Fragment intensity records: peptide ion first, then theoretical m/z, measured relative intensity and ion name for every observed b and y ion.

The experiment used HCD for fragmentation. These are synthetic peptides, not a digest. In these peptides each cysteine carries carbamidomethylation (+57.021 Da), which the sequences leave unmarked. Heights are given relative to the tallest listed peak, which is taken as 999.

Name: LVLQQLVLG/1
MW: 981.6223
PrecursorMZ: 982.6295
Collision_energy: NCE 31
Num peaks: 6
213.160 509 b2
326.244 400 b3
454.302 549 b4
582.361 999 b5
695.445 859 b6
794.513 300 b7

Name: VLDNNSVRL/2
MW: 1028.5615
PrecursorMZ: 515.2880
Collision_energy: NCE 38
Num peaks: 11
132.102 20 y1
213.160 120 b2
288.203 70 y2
328.187 20 b3
387.271 70 y3
474.303 130 y4
556.273 20 b5
588.346 130 y5
702.389 470 y6
817.416 999 y7
930.500 250 y8

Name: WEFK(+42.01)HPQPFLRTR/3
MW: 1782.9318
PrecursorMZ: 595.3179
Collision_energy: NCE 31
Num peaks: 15
175.119 40 y1
276.167 20 y2
316.129 160 b2
395.240 100 y6 2+
432.268 20 y3
459.269 40 y7 2+
463.198 30 b3
507.796 929 y8 2+
576.325 490 y9 2+
661.378 280 y10 2+
734.912 999 y11 2+
770.362 50 b5
789.473 110 y6
799.434 539 y12 2+
1014.584 80 y8

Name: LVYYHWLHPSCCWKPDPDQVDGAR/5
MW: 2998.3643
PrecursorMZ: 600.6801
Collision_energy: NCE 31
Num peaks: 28
175.119 140 y1
209.606 30 y4 2+
213.160 160 b2
246.156 20 y2
259.140 30 y5 2+
303.178 649 y3
323.169 20 y6 2+
376.223 70 b3
418.204 999 y4
429.209 30 y8 2+
517.273 360 y5
556.787 40 b8 2+
601.603 40 b13 3+
629.942 20 y16 3+
645.331 80 y6
676.345 40 b5
714.994 180 b16 3+
728.845 10 b11 2+
747.345 20 b17 3+
785.687 100 b18 3+
808.860 30 b12 2+
857.411 50 y8
862.425 40 b6
901.900 30 b13 2+
944.409 10 y16 2+
975.509 60 b7
1069.491 20 y10
1112.568 70 b8

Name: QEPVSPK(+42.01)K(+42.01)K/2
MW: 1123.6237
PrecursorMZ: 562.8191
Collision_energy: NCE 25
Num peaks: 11
147.113 20 y1
258.108 330 b2
317.218 20 y2
336.208 20 y5 2+
434.269 999 y7 2+
454.230 10 b4
487.324 10 y3
584.377 310 y4
671.409 430 y5
770.477 40 y6
867.530 699 y7

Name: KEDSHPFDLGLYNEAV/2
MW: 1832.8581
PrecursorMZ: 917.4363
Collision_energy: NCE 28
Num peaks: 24
118.086 100 y1
189.123 80 y2
258.145 40 b2
318.166 50 y3
373.172 120 b3
432.209 70 y4
563.762 140 b10 2+
595.272 70 y5
597.263 699 b5
620.304 230 b11 2+
687.838 120 y12 2+
694.315 60 b6
701.836 250 b12 2+
758.857 509 b13 2+
765.378 60 y7
823.378 999 b14 2+
841.384 170 b7
858.897 909 b15 2+
956.411 200 b8
1069.495 200 b9
1126.516 90 b10
1237.610 140 y11
1239.600 260 b11
1402.664 120 b12

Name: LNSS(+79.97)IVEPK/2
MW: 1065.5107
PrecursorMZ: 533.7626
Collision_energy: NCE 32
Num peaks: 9
147.113 150 y1
228.134 180 b2
244.166 999 y2
373.208 170 y3
472.277 280 y4
477.221 20 y8 2+
585.361 130 y5
839.391 160 y7
953.434 80 y8